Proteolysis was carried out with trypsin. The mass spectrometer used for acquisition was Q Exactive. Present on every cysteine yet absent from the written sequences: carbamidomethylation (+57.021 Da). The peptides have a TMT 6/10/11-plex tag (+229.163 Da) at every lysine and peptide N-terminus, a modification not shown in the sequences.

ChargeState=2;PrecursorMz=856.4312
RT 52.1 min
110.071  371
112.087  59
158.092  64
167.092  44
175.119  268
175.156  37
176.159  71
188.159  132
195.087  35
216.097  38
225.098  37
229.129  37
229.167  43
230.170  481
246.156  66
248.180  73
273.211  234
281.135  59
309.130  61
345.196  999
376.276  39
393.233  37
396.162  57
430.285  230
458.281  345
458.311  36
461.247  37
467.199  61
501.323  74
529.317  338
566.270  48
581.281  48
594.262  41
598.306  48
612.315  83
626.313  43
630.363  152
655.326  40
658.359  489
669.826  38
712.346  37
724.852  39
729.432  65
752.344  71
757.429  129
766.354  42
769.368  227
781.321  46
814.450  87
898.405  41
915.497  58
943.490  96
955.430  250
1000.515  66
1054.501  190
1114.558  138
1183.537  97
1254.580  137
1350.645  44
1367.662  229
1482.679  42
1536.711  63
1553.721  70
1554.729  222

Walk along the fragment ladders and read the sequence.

Precursor record: m/z 856.4312 | charge 2+ | neutral mass 1710.848 Da.

Beginning at water plus a proton (19.018), read the y ions from the C-terminus:
y1 175.119: +156.101 = R
y2 246.156: +71.037 = A
y4 461.247: +215.091 = a gap that fits N + T, or Q + S (order open)
y5 598.306: +137.059 = H
y6 655.326: +57.020 = G
y7 712.346: +57.020 = G
y8 769.368: +57.022 = G
y9 898.405: +129.037 = E
y10 955.430: +57.025 = G
y11 1054.501: +99.071 = V
y12 1183.537: +129.036 = E
y13 1254.580: +71.043 = A
y14 1367.662: +113.082 = L/I
From the last y ion to the whole peptide (MH+): 344.19 = D with the terminal +229.16

With a proton (1.007) as the starting point, the b ladder from the N-terminus reads:
b1 345.196: +344.189 = D with the terminal +229.16
b2 458.281: +113.085 = L/I
b3 529.317: +71.036 = A
b4 658.359: +129.042 = E
b5 757.429: +99.070 = V
b6 814.450: +57.021 = G
b7 943.490: +129.040 = E
b8 1000.515: +57.025 = G
b ion 1114.558: +114.043 = possibly N, or G + G

Result: DLAEVGEGGGH{215.091}AR, incomplete where a mass is shown. L = Leu or Ile.

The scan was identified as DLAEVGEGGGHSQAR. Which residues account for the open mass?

SQ accounts for the 215.091 gap (calc. 215.091).
The whole peptide comes to 1710.849 Da, against 1710.848 measured.

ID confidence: firm
Annotated peaks: 345.196 = b1+ | 658.359 = b4+ | 230.170 = intact tag | 110.071 = H immonium | 458.281 = b2+ | 529.317 = b3+ | 175.119 = y1+ | 955.430 = y10+ | 430.285 = a2+ | 1367.662 = y14+ | 769.368 = y8+ | 1054.501 = y11+ | 630.363 = a4+ | 1114.558 = b10+ | 1254.580 = y13+ | 757.429 = b5+ | 1183.537 = y12+ | 943.490 = b7+ | 814.450 = b6+ | 501.323 = a3+ | 752.344 = y8-NH3+ | 246.156 = y2+ | 1000.515 = b8+ | 729.432 = a5+ | 158.092 = y1-NH3+ | 309.130 = int GGGH | 112.087 = R-NH3 immonium | 915.497 = a7+ | 581.281 = y5-NH3+ | 598.306 = y5+ | 1350.645 = y14-NH3+ | 167.092 = int GH-CO | 626.313 = b11++ | 898.405 = y9+ | 655.326 = y6+ | 724.852 = b13-H2O++ | 216.097 = int SQ | 669.826 = b12++ | 229.129 = y2-NH3+ | 225.098 = int HS | 461.247 = y4+ | 712.346 = y7+ | 195.087 = int GH